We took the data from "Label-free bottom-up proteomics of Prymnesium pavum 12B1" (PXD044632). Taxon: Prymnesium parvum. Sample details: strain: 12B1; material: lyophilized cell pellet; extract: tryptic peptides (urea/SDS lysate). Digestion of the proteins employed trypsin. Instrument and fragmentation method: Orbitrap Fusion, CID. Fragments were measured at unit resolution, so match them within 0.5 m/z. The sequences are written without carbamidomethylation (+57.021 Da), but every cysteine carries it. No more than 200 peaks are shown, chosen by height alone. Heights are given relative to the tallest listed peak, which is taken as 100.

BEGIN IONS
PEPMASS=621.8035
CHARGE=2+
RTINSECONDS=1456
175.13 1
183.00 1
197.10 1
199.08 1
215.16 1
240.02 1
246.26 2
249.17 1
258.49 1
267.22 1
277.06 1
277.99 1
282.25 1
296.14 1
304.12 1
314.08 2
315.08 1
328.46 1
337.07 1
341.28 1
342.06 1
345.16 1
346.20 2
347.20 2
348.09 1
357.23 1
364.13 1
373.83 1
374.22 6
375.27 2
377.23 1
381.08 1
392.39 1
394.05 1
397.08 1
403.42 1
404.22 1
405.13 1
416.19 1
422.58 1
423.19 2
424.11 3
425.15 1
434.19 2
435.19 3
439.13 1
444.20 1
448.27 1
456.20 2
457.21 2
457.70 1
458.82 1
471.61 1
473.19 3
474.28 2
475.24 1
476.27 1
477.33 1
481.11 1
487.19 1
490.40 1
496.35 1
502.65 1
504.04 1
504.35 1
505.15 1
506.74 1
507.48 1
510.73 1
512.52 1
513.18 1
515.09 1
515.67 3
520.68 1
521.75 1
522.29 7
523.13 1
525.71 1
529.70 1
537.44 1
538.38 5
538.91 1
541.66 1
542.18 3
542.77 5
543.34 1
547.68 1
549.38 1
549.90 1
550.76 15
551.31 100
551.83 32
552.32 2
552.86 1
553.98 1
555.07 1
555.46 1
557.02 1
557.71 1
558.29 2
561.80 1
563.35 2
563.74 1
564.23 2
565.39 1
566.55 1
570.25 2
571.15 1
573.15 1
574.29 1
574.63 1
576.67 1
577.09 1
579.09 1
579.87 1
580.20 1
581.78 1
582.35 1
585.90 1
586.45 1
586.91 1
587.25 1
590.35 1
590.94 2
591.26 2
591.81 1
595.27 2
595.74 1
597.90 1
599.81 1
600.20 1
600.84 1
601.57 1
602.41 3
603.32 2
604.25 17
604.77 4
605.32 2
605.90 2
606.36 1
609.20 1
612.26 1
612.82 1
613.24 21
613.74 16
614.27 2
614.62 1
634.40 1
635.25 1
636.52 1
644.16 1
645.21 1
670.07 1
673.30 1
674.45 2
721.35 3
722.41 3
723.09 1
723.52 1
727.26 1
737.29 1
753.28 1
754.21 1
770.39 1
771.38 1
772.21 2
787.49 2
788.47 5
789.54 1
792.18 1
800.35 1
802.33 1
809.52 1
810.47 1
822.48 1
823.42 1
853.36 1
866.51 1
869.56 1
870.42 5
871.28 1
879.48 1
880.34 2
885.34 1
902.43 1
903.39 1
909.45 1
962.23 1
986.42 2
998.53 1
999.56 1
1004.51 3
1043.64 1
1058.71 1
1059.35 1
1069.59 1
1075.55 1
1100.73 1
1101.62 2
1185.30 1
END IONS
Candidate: AAPTDNAEVQAR 90%
Molecular formula: C50H83N17O20; Mass error: -6.1 ppm; Backbone bonds with an ion: 6 of 11; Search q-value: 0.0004; Protein match: Mannosyltransferase (AB1Y20_017090, A0AB34I9Z0); Observed mass: 1241.592 Da
Peak identities:
246.26,y2+
374.22,y3+
473.19,y4+
602.41,y5+
787.49,y7+
550.76,y10++
613.74,prec-NH3++
375.27,y3+ M+1